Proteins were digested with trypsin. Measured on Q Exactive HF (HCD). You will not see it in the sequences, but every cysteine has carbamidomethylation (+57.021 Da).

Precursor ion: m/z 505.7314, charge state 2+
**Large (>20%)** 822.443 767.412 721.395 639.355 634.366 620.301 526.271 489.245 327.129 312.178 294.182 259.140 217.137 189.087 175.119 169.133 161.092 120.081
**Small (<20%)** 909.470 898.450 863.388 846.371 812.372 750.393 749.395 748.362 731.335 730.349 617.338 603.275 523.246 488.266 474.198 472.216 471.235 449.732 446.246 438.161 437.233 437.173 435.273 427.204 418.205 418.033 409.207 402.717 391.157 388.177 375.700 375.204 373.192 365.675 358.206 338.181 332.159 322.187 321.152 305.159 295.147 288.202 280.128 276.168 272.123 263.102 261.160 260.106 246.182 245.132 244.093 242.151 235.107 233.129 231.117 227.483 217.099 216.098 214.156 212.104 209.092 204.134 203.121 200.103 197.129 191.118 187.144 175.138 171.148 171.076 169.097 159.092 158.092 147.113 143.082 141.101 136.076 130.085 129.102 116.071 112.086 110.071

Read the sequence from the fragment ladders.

Neutral mass 1009.448 Da (precursor m/z 505.7314, 2+).

Series: y; read from: C-terminus; start: water plus a proton (19.018):
y1 147.113: +128.095 = K
y2 294.182: +147.069 = F
y3 409.207: +115.025 = D
y4 523.246: +114.039 = N
y5 620.301: +97.055 = P
y6 748.362: +128.061 = Q
y7 863.388: +115.026 = D
MH+ - last y ion: 147.07 = F

b ladder, read from the N-terminal end, beginning with a proton (1.007):
b2 263.102: +262.095 = a gap (could be D + F, or M + M, in either order)
b3 391.157: +128.055 = Q

The matched peptide is FDQPNDFK, calculated mass 1009.451 Da.

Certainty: confident, 99%
Interpreted peaks: 147.113 = y1, 294.182 = y2, 409.207 = y3, 523.246 = y4, 620.301 = y5, 748.362 = y6, 863.388 = y7, 263.102 = b2, 391.157 = b3, 129.102 = y1-H2O, 130.085 = y1-NH3, 276.168 = y2-H2O, 603.275 = y5-NH3, 730.349 = y6-H2O, 731.335 = y6-NH3, 365.675 = y6-H2O^2, 846.371 = y7-NH3, 235.107 = a2, 120.081 = F immonium